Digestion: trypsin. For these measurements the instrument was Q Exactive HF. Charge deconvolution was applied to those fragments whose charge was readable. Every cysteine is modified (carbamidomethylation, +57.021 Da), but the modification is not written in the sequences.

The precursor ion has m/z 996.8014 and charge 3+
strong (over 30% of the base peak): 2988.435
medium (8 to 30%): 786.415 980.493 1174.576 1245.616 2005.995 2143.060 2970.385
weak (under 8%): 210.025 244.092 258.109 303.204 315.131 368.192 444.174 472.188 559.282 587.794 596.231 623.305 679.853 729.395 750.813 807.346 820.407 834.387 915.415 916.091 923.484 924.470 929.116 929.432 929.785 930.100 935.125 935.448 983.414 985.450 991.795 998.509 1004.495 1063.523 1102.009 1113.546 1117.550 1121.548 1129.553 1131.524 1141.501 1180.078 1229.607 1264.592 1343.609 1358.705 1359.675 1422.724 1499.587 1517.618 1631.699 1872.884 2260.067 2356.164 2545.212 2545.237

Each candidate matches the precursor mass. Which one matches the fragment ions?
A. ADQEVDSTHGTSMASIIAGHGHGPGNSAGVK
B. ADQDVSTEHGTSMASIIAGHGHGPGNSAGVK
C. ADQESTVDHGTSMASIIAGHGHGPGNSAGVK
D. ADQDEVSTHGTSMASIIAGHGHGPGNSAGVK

C - ADQESTVDHGTSMASIIAGHGHGPGNSAGVK. How many b and y ions match? 23 for A, 21 for B, 25 for C and 21 for D.

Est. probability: 99%
Annotation: 244.092 = int(DQ); 258.109 = int(QE); 303.204 = y3; 315.131 = b3; 444.174 = b4; 559.282 = y12++; 587.794 = y13++; 623.305 = y14++; 679.853 = y15++; 729.395 = y8; 750.813 = b15-NH3++; 786.415 = y9; 807.346 = b16-NH3++; 923.484 = y10; 924.470 = y20++; 980.493 = y11; 983.414 = b9; 1063.523 = y23-NH3++; 1102.009 = b22++; 1117.550 = y12; 1129.553 = y24++; 1174.576 = y13; 1229.607 = y26++; 1245.616 = y14; 1264.592 = y27-NH3++; 1343.609 = b28++; 1358.705 = y15; 1517.618 = b15; 2005.995 = y22; 2143.060 = y23; 2545.212 = y27